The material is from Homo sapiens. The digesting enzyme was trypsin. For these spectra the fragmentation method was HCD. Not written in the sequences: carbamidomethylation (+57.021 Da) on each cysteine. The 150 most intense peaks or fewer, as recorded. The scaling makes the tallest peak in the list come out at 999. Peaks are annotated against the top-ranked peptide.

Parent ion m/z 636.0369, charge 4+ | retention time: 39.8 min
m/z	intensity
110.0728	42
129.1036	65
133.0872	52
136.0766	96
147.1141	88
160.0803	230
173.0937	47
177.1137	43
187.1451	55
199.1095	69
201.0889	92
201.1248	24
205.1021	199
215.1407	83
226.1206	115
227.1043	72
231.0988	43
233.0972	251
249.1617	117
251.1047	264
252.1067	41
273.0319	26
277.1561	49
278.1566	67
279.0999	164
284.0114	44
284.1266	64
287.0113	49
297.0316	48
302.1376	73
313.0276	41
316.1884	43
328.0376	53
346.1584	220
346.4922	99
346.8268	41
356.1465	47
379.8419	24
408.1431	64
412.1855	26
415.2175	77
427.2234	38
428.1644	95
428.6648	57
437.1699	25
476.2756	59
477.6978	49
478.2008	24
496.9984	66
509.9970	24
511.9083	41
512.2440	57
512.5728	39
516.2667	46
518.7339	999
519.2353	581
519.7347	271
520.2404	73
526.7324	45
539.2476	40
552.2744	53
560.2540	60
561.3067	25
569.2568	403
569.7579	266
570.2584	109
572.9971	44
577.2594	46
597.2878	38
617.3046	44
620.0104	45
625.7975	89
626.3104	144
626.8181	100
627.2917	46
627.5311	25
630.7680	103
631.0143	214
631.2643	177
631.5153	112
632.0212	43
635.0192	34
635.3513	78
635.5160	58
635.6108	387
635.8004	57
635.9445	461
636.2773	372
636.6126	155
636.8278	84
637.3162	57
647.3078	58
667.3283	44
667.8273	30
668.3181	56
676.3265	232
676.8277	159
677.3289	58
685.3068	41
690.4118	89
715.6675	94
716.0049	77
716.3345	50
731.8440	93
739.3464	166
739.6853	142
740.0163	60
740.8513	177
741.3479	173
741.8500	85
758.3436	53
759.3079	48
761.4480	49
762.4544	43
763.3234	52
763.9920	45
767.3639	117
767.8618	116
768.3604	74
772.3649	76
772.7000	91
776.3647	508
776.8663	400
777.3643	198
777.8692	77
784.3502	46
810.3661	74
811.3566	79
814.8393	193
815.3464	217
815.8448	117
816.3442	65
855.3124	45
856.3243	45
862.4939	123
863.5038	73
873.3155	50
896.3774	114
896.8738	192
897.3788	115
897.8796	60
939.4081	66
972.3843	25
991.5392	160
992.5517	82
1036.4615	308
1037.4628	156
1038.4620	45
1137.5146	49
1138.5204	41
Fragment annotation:
y1: 147.1141
y2: 278.1566
y3: 415.2175
y4: 552.2744
y6: 810.3661
y7: 939.4081
y8: 1036.4615
y8++: 518.7339
y8+++: 346.1584
y9: 1137.5146
y9++: 569.2568
y9+++: 379.8419
y10++: 625.7975
y11++: 676.3265
y12++: 740.8513
y13++: 776.3647
b2: 233.0972
y1-H2O: 129.1036
y9-H2O++: 560.2540
y11-H2O++: 667.3283
y12-H2O++: 731.8440
y13-H2O++: 767.3639
a2: 205.1021
internal AE-CO: 173.0937
internal TL-CO: 187.1451
internal TP: 199.1095
internal AE: 201.0889
internal TL: 215.1407
internal PQ: 226.1206
internal PE: 227.1043
internal ET: 231.0988
internal AET-H2O: 284.1266
internal AET: 302.1376
internal TLT: 316.1884
internal PEE: 356.1465
internal PQGE: 412.1855
internal PEEEHH: 759.3079
H immonium: 110.0728
y8+++ isotope: 346.4922
y8+++ 2nd isotope: 346.8268
y8++ isotope: 519.2353
y8++ 2nd isotope: 519.7347
y8++ 3rd isotope: 520.2404
y9++ isotope: 569.7579
y9++ 2nd isotope: 570.2584
y11-H2O++ isotope: 667.8273
y11++ isotope: 676.8277
y11++ 2nd isotope: 677.3289
y12++ isotope: 741.3479
y12++ 2nd isotope: 741.8500
y13-H2O++ isotope: 767.8618
y13-H2O++ 2nd isotope: 768.3604
y13++ isotope: 776.8663
y13++ 2nd isotope: 777.3643
y13++ 3rd isotope: 777.8692
y8 isotope: 1037.4628
y8 2nd isotope: 1038.4620
y9 isotope: 1138.5204
Plausible peptides:
* MTPQGECSVAETLTPEEEHHMK, probability 99%
Formula: C104H165N29O39S3; Theoretical neutral mass: 2540.0982 Da; Precursor error: +8.0 ppm; Intensity explained: 50%; Backbone bonds with an ion: 13 of 21; Neutral mass: 2540.118 Da